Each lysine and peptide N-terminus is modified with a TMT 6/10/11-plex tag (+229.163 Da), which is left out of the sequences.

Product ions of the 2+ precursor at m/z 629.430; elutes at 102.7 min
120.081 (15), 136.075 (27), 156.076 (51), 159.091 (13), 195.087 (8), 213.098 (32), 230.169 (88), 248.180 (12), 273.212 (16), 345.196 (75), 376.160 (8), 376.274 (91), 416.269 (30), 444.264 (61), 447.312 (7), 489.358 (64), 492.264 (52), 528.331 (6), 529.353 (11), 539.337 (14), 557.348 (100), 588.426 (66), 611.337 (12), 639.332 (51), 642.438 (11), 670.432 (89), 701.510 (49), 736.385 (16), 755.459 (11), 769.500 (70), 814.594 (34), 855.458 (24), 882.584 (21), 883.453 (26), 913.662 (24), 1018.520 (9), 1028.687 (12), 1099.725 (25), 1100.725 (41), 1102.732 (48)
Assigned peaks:
376.274 y1
489.358 y2
588.426 y3
701.510 y4
814.594 y5
913.662 y6
345.196 b1
444.264 b2
557.348 b3
670.432 b4
769.500 b5
882.584 b6
539.337 b3-18
416.269 a2
529.353 a3
642.438 a4
230.169 whole tag
Proposed peptide: DVLLVLK (confidence 45%); or DVLLVIK (confidence 45%); or DVLIVLK (confidence 10%)
The I/L forms fit the peaks equally well.
Neutral mass: 1256.845 Da

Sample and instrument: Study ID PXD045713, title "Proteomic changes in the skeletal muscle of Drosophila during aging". Species of origin: Drosophila melanogaster. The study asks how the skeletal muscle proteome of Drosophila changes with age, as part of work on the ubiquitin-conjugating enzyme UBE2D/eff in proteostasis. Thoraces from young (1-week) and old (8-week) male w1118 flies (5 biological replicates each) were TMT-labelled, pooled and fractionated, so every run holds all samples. Sample details: run type: fraction series; strain: w1118; material: thorax (skeletal muscle), male; mixed conditions: age 1 week and 8 weeks; fraction: 4. Protease used: trypsin. The instrument was Orbitrap Fusion, and the fragmentation method was HCD.